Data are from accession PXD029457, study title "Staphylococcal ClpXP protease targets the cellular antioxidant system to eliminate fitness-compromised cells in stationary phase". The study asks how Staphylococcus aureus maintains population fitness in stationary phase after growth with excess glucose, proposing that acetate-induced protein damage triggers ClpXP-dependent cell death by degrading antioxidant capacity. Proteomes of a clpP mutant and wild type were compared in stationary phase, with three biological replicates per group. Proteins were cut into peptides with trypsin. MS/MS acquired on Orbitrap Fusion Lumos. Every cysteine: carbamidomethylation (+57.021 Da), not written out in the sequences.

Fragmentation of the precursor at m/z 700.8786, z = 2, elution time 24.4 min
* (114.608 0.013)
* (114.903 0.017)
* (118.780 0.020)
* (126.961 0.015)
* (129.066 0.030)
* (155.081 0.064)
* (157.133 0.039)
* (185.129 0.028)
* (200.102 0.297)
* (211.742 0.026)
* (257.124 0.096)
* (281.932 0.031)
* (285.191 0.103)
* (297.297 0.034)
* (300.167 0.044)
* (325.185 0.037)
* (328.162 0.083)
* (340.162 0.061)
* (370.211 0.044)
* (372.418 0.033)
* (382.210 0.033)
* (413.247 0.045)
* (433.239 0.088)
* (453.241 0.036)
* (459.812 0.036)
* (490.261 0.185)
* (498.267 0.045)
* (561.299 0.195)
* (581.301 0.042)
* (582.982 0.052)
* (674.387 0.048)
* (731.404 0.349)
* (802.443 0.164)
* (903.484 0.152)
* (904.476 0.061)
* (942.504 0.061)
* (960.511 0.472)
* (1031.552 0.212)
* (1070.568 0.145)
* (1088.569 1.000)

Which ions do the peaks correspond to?
y5: 433.239
y6: 490.261
y7: 561.299
y8: 674.387
y9: 731.404
y10: 802.443
y11: 903.484
y12: 960.511
y13: 1031.552
y14: 1088.569
b2: 129.066
b3: 200.102
b5: 370.211
b7: 498.267
y12-H2O: 942.504
y14-H2O: 1070.568
b8-H2O: 581.301
AI-CO internal: 157.133
AI internal: 185.129
AGGA internal: 257.124

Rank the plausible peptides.
GAAIGAGTAGLAGGAASK (prob. 0.99)

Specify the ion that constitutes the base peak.
At m/z 1088.569 the ion is y14, which denotes the last 14 residues (GAGTAGLAGGAASK), charge 1+.

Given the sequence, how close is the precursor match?
Theoretical m/z = 700.8782, thus error = +0.5 ppm.

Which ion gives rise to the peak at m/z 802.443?
m/z 802.443 is due to y10, that is, the last 10 residues (AGLAGGAASK), charge 1+.